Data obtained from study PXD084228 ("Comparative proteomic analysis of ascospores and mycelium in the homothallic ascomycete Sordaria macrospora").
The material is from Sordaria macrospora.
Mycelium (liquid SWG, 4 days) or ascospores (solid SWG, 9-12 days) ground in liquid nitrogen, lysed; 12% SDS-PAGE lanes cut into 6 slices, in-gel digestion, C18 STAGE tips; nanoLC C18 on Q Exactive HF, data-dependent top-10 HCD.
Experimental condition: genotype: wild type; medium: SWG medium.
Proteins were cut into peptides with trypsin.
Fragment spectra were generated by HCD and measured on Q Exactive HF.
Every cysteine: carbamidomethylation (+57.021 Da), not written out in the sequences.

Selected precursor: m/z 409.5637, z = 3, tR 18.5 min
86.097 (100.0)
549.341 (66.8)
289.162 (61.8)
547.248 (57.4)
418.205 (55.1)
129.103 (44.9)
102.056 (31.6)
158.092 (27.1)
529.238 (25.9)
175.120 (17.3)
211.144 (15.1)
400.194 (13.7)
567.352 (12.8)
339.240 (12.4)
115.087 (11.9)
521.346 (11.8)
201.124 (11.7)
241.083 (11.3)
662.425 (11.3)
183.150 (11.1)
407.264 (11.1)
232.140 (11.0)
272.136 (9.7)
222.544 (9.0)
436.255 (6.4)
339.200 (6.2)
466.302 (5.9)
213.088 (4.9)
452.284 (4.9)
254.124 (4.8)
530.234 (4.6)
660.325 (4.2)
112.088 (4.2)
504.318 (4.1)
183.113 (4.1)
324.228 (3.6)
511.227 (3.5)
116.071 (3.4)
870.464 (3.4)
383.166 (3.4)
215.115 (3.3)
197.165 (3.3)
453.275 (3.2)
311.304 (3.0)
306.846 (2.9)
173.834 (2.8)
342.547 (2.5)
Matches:
1) EVKPLIEEGGR [0.99]
Calculated monoisotopic mass: 1225.6667 Da
Precursor error: +2.1 ppm
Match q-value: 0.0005
Order not shown by the fragments: E1-K3, P4-L5
Annotation: 175.12 [y1] | 232.14 [y2] | 289.16 [y3] | 418.21 [y4] | 547.25 [y5] | 660.33 [y6] | 870.46 [y8] | 567.35 [b5] | 158.09 [y1-NH3] | 215.12 [y2-NH3] | 272.14 [y3-NH3] | 400.19 [y4-H2O] | 529.24 [y5-H2O] | 339.20 [b3-H2O] | 436.26 [b4-H2O] | 549.34 [b5-H2O] | 662.43 [b6-H2O] | 102.06 [a1] | 201.12 [a2] | 183.15 [PL-CO internal] | 211.14 [PL internal] | 324.23 [PLI internal] | 339.24 [KPL internal] | 453.28 [PLIE internal] | 86.10 [imm(L/I)] | 112.09 [imm(R-NH3)]